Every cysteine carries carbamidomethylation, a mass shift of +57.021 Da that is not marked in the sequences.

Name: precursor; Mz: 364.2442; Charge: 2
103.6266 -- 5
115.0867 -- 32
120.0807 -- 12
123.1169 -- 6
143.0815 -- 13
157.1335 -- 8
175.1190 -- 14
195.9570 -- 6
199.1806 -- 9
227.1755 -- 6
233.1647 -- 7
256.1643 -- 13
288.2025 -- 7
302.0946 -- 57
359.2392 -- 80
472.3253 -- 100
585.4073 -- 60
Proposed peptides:
1. AALLIAR: 40%
2. ALALIAR: 35%
The peaks leave doubt about the order of one residue pair.
Precursor neutral mass: 726.474 Da
Peak assignments (first sequence): 175.1190 -> y1 | 359.2392 -> y3 | 472.3253 -> y4 | 585.4073 -> y5 | 143.0815 -> b2 | 256.1643 -> b3 | 115.0867 -> a2 | 199.1806 -> int. LL-CO | 227.1755 -> int. LL

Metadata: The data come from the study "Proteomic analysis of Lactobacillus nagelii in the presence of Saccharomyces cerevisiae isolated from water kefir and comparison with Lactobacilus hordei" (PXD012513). Sample conditions: organism: Liquorilactobacillus hordei; strain: TMW 1.1822; material: whole culture cells; treatment: none (single culture); time: 10 hour; medium: water kefir medium. Digested with trypsin. Mass spectrometer Q Exactive HF, fragmentation HCD.